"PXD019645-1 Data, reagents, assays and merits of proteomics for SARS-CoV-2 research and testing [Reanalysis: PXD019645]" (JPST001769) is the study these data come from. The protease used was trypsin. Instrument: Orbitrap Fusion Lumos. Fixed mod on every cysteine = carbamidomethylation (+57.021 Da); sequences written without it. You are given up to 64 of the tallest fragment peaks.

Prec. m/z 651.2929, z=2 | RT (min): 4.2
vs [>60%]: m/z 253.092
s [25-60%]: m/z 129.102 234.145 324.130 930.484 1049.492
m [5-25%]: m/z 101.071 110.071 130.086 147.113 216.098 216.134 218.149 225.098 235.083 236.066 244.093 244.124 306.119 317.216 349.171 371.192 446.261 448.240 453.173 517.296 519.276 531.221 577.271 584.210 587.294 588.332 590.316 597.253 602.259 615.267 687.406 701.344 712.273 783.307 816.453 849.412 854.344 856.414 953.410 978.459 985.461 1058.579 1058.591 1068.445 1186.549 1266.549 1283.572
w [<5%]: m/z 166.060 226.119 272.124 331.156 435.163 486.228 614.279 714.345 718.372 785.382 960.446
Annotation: imm. Q at 101.071 | imm. H at 110.071 | y1-H2O at 129.102 | y1-NH3 at 130.086 | y1 at 147.113 | y2-H2O at 216.134 | a2 at 225.098 | y2 at 234.145 | b2-H2O at 235.083 | b2 at 253.092 | b3-H2O at 306.119 | b3 at 324.130 | y3 at 349.171 | b4-H2O at 435.163 | y4 at 448.240 | b4 at 453.173 | y5 at 519.276 | b5 at 584.210 | y6 at 590.316 | y7-NH3 at 701.344 | b6 at 712.273 | y7 at 718.372 | b7 at 783.307 | y8 at 849.412 | b8 at 854.344 | b9 at 953.410 | y9-H2O at 960.446 | y9 at 978.459 | y10 at 1049.492 | b10 at 1068.445 | y11 at 1186.549
Best match: DHAEMQAAVDSK (confidence 0.99)
Mods: none
Formula: C52H84N16O21S
Monoisotopic mass: 1300.5718 Da
Error: -0.4 ppm
Explained intensity: 68%
Cleavages seen: 11 of 11